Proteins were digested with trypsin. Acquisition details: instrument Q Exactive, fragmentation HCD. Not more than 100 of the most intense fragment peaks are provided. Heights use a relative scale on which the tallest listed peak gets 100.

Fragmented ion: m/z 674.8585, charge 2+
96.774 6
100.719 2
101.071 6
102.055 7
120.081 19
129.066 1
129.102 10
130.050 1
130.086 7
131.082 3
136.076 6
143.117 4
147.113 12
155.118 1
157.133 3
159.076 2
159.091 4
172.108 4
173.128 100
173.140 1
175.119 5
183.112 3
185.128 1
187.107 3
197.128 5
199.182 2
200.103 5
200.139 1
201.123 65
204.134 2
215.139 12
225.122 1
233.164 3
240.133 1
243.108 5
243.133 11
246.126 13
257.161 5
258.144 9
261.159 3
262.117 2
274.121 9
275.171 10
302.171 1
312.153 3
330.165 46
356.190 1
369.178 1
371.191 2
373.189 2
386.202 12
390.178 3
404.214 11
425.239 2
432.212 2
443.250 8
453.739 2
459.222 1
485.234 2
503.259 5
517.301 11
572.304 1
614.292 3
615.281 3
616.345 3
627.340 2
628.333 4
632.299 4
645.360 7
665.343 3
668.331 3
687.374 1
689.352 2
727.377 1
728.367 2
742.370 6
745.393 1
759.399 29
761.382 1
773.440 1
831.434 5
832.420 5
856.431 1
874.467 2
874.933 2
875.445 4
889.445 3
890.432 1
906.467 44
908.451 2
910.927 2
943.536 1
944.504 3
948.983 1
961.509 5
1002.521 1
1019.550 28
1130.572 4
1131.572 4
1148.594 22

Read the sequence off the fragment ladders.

Precursor at m/z 674.8585 and 2+, hence neutral mass 1347.702 Da.

Start at 19.018 (water plus a proton) and follow the y series from the C-terminus:
y1 147.113: +128.095 = K
y2 275.171: +128.058 = Q
y3 404.214: +129.043 = E
y4 517.301: +113.087 = L/I
y5 645.360: +128.059 = Q
y6 759.399: +114.039 = N
y7 906.467: +147.068 = F
y8 1019.550: +113.083 = L/I
y9 1148.594: +129.044 = E
What remains between the final y ion and the whole peptide (MH+)? 200.12 = possibly L/I + S, or T + V (order not shown)

b series from the N-terminal end, starting value H+ (1.007):
b2 201.123: +200.116 = possibly L/I + S, or T + V (order not shown)
b3 330.165: +129.042 = E
b4 443.250: +113.085 = L/I
b? 832.420: +389.170 = a gap that this step does not resolve

From these steps alone: {200.116}ELFNQLEQK. I and L are not distinguished.

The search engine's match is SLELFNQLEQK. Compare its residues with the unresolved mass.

200.116: SL, 200.116 by calculation
Calculated mass 1347.703 Da; observed 1347.702 Da.

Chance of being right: 99%
Labelled peaks: 101.071: immonium Q, 102.055: immonium E, 120.081: immonium F, 129.102: y1-H2O, 130.086: y1-NH3, 147.113: y1, 173.128: a2, 183.112: b2-H2O, 201.123: b2, 215.139: internal-LE-CO, 225.122: internal-LE-H2O, 233.164: internal-LF-CO, 243.108: internal-NQ, 243.133: internal-LE, 257.161: y2-H2O, 258.144: y2-NH3, 261.159: internal-LF, 262.117: internal-FN, 275.171: y2, 302.171: a3, 312.153: b3-H2O, 330.165: b3, 356.190: internal-NQL, 371.191: internal-QLE, 386.202: y3-H2O, 390.178: internal-FNQ, 404.214: y3, 425.239: b4-H2O, 443.250: b4, 453.739: y7^2, 485.234: internal-NQLE, 503.259: internal-LFNQ, 517.301: y4, 572.304: b5-H2O, 627.340: y5-H2O, 628.333: y5-NH3, 645.360: y5, 742.370: y6-NH3, 759.399: y6, 832.420: b7, 889.445: y7-NH3, 906.467: y7, 1002.521: y8-NH3, 1019.550: y8, 1131.572: y9-NH3, 1148.594: y9